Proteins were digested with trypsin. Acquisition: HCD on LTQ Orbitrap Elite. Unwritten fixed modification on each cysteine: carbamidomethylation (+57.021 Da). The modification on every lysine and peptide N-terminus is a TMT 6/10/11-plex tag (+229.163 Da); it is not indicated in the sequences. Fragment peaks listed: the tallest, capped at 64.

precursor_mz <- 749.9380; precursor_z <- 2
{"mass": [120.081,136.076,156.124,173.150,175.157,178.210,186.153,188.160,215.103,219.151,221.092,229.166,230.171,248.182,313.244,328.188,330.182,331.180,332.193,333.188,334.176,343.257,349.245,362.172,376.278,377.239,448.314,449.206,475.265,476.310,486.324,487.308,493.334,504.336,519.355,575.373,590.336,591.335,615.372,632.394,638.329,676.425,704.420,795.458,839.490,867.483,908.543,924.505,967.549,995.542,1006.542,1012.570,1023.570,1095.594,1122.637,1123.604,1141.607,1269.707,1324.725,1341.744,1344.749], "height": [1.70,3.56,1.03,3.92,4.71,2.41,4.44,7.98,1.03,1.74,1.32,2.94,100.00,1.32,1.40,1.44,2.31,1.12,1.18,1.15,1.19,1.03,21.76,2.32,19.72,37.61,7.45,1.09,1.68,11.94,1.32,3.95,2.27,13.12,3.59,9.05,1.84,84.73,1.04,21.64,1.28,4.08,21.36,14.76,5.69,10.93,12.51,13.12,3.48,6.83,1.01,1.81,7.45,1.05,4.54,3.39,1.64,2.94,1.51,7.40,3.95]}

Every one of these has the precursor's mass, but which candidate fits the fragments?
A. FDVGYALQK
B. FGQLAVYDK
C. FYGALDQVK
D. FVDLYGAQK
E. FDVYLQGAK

Result: D, FVDLYGAQK.

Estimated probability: 0.99
Peak identities: y1+ at 376.278; y2+ at 504.336; y3+ at 575.373; y4+ at 632.394; y5+ at 795.458; y6+ at 908.543; y7+ at 1023.570; y8+ at 1122.637; b1+ at 377.239; b2+ at 476.310; b3+ at 591.335; b4+ at 704.420; b5+ at 867.483; b6+ at 924.505; b7+ at 995.542; b8+ at 1123.604; y2-H2O+ at 486.324; y2-NH3+ at 487.308; y4-NH3+ at 615.372; y7-NH3+ at 1006.542; a1+ at 349.245; a2+ at 448.314; a4+ at 676.425; a5+ at 839.490; a7+ at 967.549; int. VD at 215.103; int. YG at 221.092; int. VDL at 328.188; int. LYG at 334.176; int. DLYG at 449.206; imm(F) at 120.081; imm(Y) at 136.076; intact tag at 230.171